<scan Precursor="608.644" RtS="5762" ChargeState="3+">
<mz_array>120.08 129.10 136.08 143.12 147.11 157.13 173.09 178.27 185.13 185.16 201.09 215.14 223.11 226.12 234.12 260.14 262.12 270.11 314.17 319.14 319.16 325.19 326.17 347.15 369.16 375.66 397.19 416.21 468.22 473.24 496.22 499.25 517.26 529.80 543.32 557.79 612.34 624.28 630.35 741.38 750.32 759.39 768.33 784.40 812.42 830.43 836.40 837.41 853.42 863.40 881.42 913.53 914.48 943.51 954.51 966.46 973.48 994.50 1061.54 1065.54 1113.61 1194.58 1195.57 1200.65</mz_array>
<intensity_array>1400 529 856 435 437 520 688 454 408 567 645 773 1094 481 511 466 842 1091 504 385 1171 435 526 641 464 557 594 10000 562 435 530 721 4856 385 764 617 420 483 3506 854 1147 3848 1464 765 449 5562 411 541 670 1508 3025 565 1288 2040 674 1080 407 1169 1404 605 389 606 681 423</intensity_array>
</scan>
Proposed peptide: FGGYAQSGLLAEITPD[Carbamidomethyl]K
Estimated probability: 0.90
Modifications: carbamidomethylation on D16
Theoretical neutral mass: 1822.9101 Da
Cleavages seen: 13 of 16
Source protein: Maltose/maltodextrin-binding periplasmic protein (malE, P0AEX9)
Residues: 93-109
Protein's organism: Escherichia coli
Observed mass: 1822.910 Da
Labelled peaks: 147.11: y1, 319.16: y2, 416.21: y3, 517.26: y4, 630.35: y5, 759.39: y6, 830.43: y7, 943.51: y8, 1113.61: y10, 1200.65: y11, 262.12: b3, 496.22: b5, 624.28: b6, 768.33: b8, 881.42: b9, 994.50: b10, 1065.54: b11, 1194.58: b12, 129.10: y1-H2O, 499.25: y4-H2O, 612.34: y5-H2O, 741.38: y6-H2O, 812.42: y7-H2O, 750.32: b8-H2O, 863.40: b9-H2O, 234.12: a3, 468.22: a5, 853.42: a9, 157.13: int. LA-CO, 173.09: int. AE-CO, 185.13: int. LA, 201.09: int. AE, 215.14: int. IT, 270.11: int. PD[Carbamidomethyl], 314.17: int. LAE, 120.08: imm. F, 136.08: imm. Y, 1195.57: b12 13C

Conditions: Origin (species): Homo sapiens. Sample details: material: recombinant DNMT3A1 (1-427) in complex with H3Kc36me2 nucleosomes; treatment: EDC/sulfo-NHS cross-linking; extract: gel bands above DNMT3A1 1-427, tryptic digest. Protease used: trypsin. MS used: Orbitrap Fusion Lumos.